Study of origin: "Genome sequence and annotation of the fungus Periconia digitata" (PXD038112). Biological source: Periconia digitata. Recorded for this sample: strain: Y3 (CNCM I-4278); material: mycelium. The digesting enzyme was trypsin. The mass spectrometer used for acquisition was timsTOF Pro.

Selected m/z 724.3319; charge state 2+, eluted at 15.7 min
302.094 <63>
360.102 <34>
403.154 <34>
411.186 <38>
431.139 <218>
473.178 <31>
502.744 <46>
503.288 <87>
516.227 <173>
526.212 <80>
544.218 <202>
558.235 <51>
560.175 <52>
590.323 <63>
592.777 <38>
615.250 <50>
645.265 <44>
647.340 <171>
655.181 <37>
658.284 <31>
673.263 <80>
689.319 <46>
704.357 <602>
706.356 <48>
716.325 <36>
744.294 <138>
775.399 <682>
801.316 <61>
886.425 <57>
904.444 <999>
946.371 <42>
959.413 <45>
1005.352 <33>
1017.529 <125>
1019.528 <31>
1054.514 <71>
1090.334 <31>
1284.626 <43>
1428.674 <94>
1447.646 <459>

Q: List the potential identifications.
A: ADDEIEAGGSSLQR
Probability correct: 0.99

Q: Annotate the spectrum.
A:
y4 503.288
y5 590.323
y6 647.340
y7 704.357
y8 775.399
y9 904.444
y10 1017.529
b3 302.094
b4 431.139
b5 544.218
b6 673.263
b7 744.294
b8 801.316
y9-H2O 886.425
b5-H2O 526.212
a5 516.227
a6 645.265
precursor 1447.646
internal-DDE 360.102

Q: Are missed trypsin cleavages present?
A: None present.

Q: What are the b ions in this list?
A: b3, b4, b5, b6, b7 and b8.